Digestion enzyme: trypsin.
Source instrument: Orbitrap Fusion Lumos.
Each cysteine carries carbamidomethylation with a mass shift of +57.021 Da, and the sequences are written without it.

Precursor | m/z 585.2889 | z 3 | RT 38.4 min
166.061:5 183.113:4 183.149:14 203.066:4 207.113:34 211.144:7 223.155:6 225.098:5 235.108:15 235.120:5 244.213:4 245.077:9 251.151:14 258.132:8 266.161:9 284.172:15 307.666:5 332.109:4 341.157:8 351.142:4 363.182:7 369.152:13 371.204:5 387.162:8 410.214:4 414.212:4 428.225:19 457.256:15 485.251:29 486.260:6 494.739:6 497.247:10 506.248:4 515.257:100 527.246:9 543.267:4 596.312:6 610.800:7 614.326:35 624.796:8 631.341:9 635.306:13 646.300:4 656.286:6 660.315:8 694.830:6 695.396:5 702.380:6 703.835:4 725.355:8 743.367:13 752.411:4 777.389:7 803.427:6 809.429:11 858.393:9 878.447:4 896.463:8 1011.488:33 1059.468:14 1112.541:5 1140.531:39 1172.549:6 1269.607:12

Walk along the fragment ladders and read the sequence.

The precursor ion at m/z 585.2889 carries charge 3+, so its neutral mass is 1752.845 Da.

In the y series, reading runs from the C-terminus and begins at water plus a proton (19.018):
y2 284.172: +265.154 = maybe H + K; order not shown
y3 371.204: +87.032 = S
y4 428.225: +57.021 = G
y5 515.257: +87.032 = S
y6 614.326: +99.069 = V
y7 743.367: +129.041 = E
y8 858.393: +115.026 = D
y 1059.468: +201.075 = maybe N + S; order not shown
y 1172.549: +113.081 = L/I
y 1269.607: +97.058 = P
Final y -> MH+: 484.25 = residues left unassigned

Series: b; read from: N-terminus; start: a proton (1.007):
b2 235.108: +234.101 = maybe A + Y, or F + S, or H + P; order not shown
b4 485.251: +250.143 = maybe H + L/I; order not shown
b 752.411: +267.160 = residues left unassigned
b 809.429: +57.018 = G
b 896.463: +87.034 = S
b 1011.488: +115.025 = D
b 1140.531: +129.043 = E

The complement of y 1059.468 lies 57.02 from b 752.411: G

The steps fix <234.101><250.143>PLGGSDEVSGS<265.154>, where a mass stands for residues that they leave open. I and L are not distinguished.

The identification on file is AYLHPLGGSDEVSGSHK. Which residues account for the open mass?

Gap 234.101 -> AY (234.100)
Gap 250.143 -> LH (250.143)
Gap 265.154 -> HK (265.154)
Calculated mass 1752.843 Da; observed 1752.845 Da.

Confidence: very strong, 99%
Fragment matches: 183.149 -> internal PL-CO, 203.066 -> internal SD, 207.113 -> a2, 211.144 -> internal PL, 223.155 -> internal LH-CO, 225.098 -> internal SH, 235.108 -> b2, 235.120 -> internal HP, 245.077 -> internal DE, 251.151 -> internal LH, 258.132 -> y5 2+, 266.161 -> y2-H2O, 284.172 -> y2, 307.666 -> y6 2+, 332.109 -> internal SDE, 363.182 -> y7-H2O 2+, 369.152 -> internal SGSH, 371.204 -> y3, 410.214 -> y4-H2O, 414.212 -> internal YLH, 428.225 -> y4, 457.256 -> a4, 485.251 -> b4, 497.247 -> y5-H2O, 506.248 -> b10 2+, 515.257 -> y5, 527.246 -> internal PLGGSD, 596.312 -> y6-H2O, 614.326 -> y6, 635.306 -> y13 2+, 694.830 -> y14-H2O 2+, 703.835 -> y14 2+, 725.355 -> y7-H2O, 743.367 -> y7, 752.411 -> b7, 809.429 -> b8, 858.393 -> y8, 878.447 -> b9-H2O, 896.463 -> b9, 1011.488 -> b10, 1059.468 -> y11, 1112.541 -> a11, 1140.531 -> b11, 1172.549 -> y12, 1269.607 -> y13